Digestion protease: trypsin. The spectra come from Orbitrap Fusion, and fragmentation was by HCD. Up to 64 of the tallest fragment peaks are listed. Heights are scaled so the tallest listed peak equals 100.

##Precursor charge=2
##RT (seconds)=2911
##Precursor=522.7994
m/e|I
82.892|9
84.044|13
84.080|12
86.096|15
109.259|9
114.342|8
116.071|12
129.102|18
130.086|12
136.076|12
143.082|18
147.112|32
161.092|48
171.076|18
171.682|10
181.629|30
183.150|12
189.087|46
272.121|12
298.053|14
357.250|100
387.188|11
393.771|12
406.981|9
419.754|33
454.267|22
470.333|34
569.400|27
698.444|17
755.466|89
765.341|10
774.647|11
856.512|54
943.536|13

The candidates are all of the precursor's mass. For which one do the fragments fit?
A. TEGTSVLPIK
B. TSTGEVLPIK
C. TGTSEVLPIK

Candidate B. Matching b and y ions: 5 for A, 9 for B and 6 for C.

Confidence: confident
Marked peaks:
y3	357.250
y7	755.466
y8	856.512
a2	161.092
b2	189.087
y4	470.333
y8-H2O(2+)	419.754
y1	147.112
y5	569.400
y1-H2O	129.102
b2-H2O	171.076
y6	698.444
Imm-L/I	86.096
Imm-E-H2O	84.044
y9	943.536
b3-H2O	272.121
y1-NH3	130.086
Imm-K-NH3	84.080
int TGEV	387.188